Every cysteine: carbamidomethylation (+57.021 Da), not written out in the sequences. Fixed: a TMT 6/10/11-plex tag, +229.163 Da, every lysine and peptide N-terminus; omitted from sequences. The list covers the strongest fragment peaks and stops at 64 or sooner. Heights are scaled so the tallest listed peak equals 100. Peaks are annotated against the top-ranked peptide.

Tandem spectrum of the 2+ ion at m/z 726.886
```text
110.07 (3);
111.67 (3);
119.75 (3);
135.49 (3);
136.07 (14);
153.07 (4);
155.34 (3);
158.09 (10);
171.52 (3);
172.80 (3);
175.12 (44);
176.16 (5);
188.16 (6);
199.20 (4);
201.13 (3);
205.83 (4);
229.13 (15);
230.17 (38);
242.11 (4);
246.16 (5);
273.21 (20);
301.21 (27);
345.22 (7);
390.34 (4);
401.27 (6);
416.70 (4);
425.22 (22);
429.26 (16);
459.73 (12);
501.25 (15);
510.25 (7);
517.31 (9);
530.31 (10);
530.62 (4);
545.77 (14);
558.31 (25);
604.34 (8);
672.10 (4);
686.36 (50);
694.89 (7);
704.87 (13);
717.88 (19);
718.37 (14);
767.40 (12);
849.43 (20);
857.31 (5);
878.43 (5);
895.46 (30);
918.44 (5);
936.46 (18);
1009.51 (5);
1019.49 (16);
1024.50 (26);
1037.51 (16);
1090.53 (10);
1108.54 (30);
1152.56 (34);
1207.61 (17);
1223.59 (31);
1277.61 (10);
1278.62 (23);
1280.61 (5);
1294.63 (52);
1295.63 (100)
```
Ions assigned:
ion	m/z
y1	175.12
y2	246.16
y3	345.22
y5	517.31
y6	604.34
y7	767.40
y8	895.46
y9	1024.50
y10	1152.56
b1	301.21
b2	429.26
b3	558.31
b4	686.36
b5	849.43
b6	936.46
b7	1037.51
b8	1108.54
b9	1207.61
y1-NH3	158.09
y2-NH3	229.13
y8-NH3	878.43
b6-H2O	918.44
b7-H2O	1019.49
b8-H2O	1090.53
a1	273.21
a2	401.27
a3	530.31
a7	1009.51
precursor-H2O++	717.88
precursor-NH3++	718.37
Imm-Y	136.07
whole tag	230.17
Putative peptide: AQEQYSTAVAR [confident]
Modified residues: only the fixed ones | Calculated monoisotopic mass: 1451.7571 Da | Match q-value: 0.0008 | Protein match: Inter-alpha-trypsin inhibitor heavy chain 4 (ITIH4, A0ABI7XZM6) | Termini: one end was not made by the enzyme | Stretches of unproven order: none

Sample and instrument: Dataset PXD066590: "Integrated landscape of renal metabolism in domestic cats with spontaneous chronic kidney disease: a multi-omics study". Sample source (organism): Felis catus. The sample: material: kidney cortex. The protein sample was treated with trypsin for digestion. Note that the instrument was Orbitrap Fusion Lumos.